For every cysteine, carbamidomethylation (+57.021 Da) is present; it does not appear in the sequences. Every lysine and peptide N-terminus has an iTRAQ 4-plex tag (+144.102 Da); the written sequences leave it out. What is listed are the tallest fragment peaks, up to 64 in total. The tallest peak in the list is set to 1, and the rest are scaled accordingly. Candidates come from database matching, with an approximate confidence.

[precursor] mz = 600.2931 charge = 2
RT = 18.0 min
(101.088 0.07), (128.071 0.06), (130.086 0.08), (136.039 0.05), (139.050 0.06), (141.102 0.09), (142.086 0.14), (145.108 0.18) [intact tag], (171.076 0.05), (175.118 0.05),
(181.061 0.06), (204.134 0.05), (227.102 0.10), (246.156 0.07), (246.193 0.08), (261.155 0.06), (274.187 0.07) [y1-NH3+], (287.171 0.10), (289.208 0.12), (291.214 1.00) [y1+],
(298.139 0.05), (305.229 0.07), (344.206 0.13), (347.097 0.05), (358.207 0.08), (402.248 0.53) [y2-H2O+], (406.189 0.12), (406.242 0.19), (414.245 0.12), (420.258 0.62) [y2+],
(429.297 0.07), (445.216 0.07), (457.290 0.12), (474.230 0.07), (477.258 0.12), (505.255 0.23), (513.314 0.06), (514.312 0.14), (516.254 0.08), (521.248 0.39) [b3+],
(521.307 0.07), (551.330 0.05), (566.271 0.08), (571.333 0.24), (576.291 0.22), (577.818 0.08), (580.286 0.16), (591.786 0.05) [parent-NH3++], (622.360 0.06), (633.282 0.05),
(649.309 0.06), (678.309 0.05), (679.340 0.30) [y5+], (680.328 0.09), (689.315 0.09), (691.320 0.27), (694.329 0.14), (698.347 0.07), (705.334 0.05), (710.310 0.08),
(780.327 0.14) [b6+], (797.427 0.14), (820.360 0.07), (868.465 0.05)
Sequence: FNDGSDEK (confidence 0.90)
Mods: only the fixed ones
Formula: C45[13C]6H78N12[15N]2O19
Precursor error: +0.6 ppm
Intensity explained: 39%
Bond coverage: 3 of 7
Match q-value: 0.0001
From protein: ATP synthase F(1) complex subunit alpha, mitochondrial (ATP5F1A, P25705)
Taxon: Homo sapiens
Measured neutral mass: 1198.572 Da

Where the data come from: The biological source of the sample is Homo sapiens. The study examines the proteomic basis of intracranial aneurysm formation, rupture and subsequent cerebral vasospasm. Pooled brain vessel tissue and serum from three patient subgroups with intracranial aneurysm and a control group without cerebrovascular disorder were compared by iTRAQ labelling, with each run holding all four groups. Experimental condition: material: brain vessel tissue; groups in itraq mix: control and three intracranial aneurysm subgroups (pooled). Cleaved with trypsin. Measured on LTQ Orbitrap (HCD).